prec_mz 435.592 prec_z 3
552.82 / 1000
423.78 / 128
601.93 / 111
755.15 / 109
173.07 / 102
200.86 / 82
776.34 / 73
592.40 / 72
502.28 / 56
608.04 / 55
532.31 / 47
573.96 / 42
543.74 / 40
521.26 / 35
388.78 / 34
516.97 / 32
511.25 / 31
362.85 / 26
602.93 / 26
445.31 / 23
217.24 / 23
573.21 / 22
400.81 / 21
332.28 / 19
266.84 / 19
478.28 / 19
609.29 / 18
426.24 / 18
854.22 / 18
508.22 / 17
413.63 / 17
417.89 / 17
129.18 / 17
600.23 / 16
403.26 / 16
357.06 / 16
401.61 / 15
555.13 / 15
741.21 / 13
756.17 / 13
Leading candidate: SLTNIPFVTGKK [very high]
Modified residues: none
Taxon: Trichococcus patagoniensis
Precursor neutral mass: 1303.754 Da
Matched peaks: 173.07 is a2; 200.86 is b2; 217.24 is y4^2; 388.78 is y7^2; 445.31 is y8^2; 502.28 is y9^2; 511.25 is b5-H2O; 532.31 is y5; 543.74 is y10-H2O^2; 552.82 is y10^2; 755.15 is b7-H2O; 756.17 is b7-H2O iso1; 776.34 is y7

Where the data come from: The sample was sourced from Trichococcus patagoniensis. Sample conditions: strain: DSM 18806T; material: cells; treatment: growth at 30 °C; extract: French press lysate, in-gel tryptic digest; fraction: gel slice c. Peptides were generated by digestion with trypsin. Fragment spectra were generated by CID and measured on LTQ Orbitrap. Fragment masses are of low resolution, good to about 0.5 m/z.